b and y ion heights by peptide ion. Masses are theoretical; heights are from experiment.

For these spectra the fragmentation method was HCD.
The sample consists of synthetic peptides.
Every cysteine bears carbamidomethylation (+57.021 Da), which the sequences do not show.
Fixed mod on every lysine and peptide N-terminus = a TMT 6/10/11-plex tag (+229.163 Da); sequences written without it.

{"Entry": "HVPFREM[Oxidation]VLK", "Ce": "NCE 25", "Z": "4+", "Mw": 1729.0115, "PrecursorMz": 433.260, "Mz": [184.1182,233.6524,245.1835,367.2291,368.2354,376.2757,381.5374,414.5603,422.2477,432.7567,433.7635,455.2705,466.2975,489.3598,510.8073,571.8026,584.3415,588.4282,621.3367,632.8679,682.4021], "h": [80,70,20,750,110,310,110,40,540,40,160,20,250,140,30,130,140,20,160,1000,10], "assignment": ["b1++","b2++","y2++","b1","y4++","y1","b7+++","b8+++","y8+++","y5++","b5++","y9+++","b2","y2","y6++","b7++","y7++","y3","b8++","y8++","y9++"]}

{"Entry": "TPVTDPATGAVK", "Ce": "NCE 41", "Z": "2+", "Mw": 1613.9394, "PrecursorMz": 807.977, "Mz": [331.2179,376.2757,428.2707,436.7738,475.3441,527.3391,546.3813,603.4027,628.3867,642.8717,704.4504,743.4137,775.4875,872.5403,911.5035,987.5672,1012.5513,1069.5728,1088.6149,1140.6099,1187.6833,1239.6782,1284.7361], "h": [870,650,20,20,270,150,120,280,80,20,280,610,90,1000,40,80,10,20,80,40,10,20,140], "assignment": ["b1","y1","b2","y7++","y2","b3","y3","y4","b4","y11++","y5","b5","y6","y7","b7","y8","b8","b9","y9","b10","y10","b11","y11"]}

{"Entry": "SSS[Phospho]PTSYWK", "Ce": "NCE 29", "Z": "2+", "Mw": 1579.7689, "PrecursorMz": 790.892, "Mz": [317.2022,376.2757,404.2343,562.3550,571.2326,725.4184,812.4504,913.4981,1010.5508,1177.5492,1205.5077], "h": [210,420,130,280,90,180,180,30,1000,20,30], "assignment": ["b1","y1","b2","y2","b3","y3","y4","y5","y6","y7","b8"]}

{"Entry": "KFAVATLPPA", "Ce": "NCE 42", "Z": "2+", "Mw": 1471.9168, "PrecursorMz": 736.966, "Mz": [187.1077,284.1605,488.3232,538.8470,587.4281,734.4965,805.5336,904.6021,975.6392,1076.6869], "h": [1000,680,390,140,170,90,170,130,120,50], "assignment": ["y2","y3","b5++","b6++","b1","b2","b3","b4","b5","b6"]}

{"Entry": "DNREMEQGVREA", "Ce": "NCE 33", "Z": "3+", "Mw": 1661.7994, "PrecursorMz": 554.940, "Mz": [308.1742,345.1971,372.6955,375.1987,438.2158,459.2401,502.7371,566.7664,595.2771,644.8113,659.3471,659.8121,788.3897,919.4302], "h": [112,1000,88,75,50,50,213,175,350,225,288,800,162,125], "assignment": ["b3++","b1","b4++","y3","b5++","b2","b6++","b7++","b8++","b9++","y6","y11++","y7","y8"]}

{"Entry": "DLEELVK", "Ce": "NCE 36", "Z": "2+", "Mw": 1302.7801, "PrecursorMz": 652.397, "Mz": [345.1971,376.2757,458.2812,475.3441,587.3238,588.4282,716.3664,717.4708,829.4504,846.5134,928.5189,959.5975], "h": [830,1000,360,570,620,520,820,470,950,390,650,460], "assignment": ["b1","y1","b2","y2","b3","y3","b4","y4","b5","y5","b6","y6"]}

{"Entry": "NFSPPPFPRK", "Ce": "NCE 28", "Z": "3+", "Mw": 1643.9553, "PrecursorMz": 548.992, "Mz": [315.2184,344.2131,376.2757,485.8054,491.2816,534.3318,577.8478,578.3136,651.3820,873.5508,970.6036], "h": [260,500,240,140,290,1000,480,1000,360,60,70], "assignment": ["y3++","b1","y1","y6++","b2","y7++","y8++","b3","y9++","y5","y6"]}

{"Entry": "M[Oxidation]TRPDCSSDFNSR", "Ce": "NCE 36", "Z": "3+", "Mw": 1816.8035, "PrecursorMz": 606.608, "Mz": [175.1190,262.1510,317.6808,376.1939,377.2056,423.7207,478.2533,486.6956,503.7360,523.2623,547.2520,590.7681,592.7355,638.2892,648.2815,670.7860,721.3099,721.8157,725.3213,778.8372,812.3533,822.3532,972.3840,1087.4109,1184.4636], "h": [280,70,40,70,60,290,20,20,20,890,20,10,100,130,310,1000,320,260,420,60,320,40,780,90,250], "assignment": ["y1","y2","b3++","y3","b1","b5++","b2","y8++","b6++","y4","b7++","b8++","y10++","y5","b9++","y11++","y12++","b10++","y6","b11++","y7","b12++","y8","y9","y10"]}

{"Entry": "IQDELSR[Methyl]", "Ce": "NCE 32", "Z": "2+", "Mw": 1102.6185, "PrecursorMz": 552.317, "Mz": [189.1346,276.1666,343.2543,389.2507,471.3128,518.2933,586.3398,633.3203,715.3824,761.3788,828.4664,915.4985], "h": [800,50,480,330,160,910,1000,100,420,270,230,250], "assignment": ["y1","y2","b1","y3","b2","y4","b3","y5","b4","y6","b5","b6"]}

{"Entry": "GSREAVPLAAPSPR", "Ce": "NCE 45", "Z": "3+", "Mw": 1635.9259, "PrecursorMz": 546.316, "Mz": [175.1190,228.6319,265.6660,272.1717,287.1917,330.1873,356.2110,359.2037,365.7059,374.2237,415.2401,456.2565,463.7665,520.3085,527.2936,530.3248,555.8271,591.3456,598.3307,632.3621,659.3674,711.4148,730.4045,731.9144,808.4676,829.4730,907.5359,926.5257,978.5731,1039.6097,1107.6157,1110.6469,1181.6840], "h": [433,60,433,358,75,552,15,104,433,134,448,552,657,791,313,45,761,224,746,15,104,373,179,30,1000,179,90,45,104,75,60,75,60], "assignment": ["y1","y4++","b3++","y2","b1","b4++","y7++","y3","b5++","b2","b6++","y4","b7++","b8++","y5","b3","b9++","b10++","y6","y12++","b4","y7","b5","b13++","y8","b6","y9","b7","y10","b8","y11","b9","b10"]}

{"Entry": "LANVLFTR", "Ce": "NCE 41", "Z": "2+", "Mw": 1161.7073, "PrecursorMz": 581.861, "Mz": [175.1190,276.1666,343.2543,414.2914,423.2350,528.3343,536.3191,627.4027,635.3875,740.4868,749.4304,820.4676,887.5552], "h": [700,100,300,210,100,1000,100,910,60,450,90,290,80], "assignment": ["y1","y2","b1","b2","y3","b3","y4","b4","y5","b5","y6","y7","b6"]}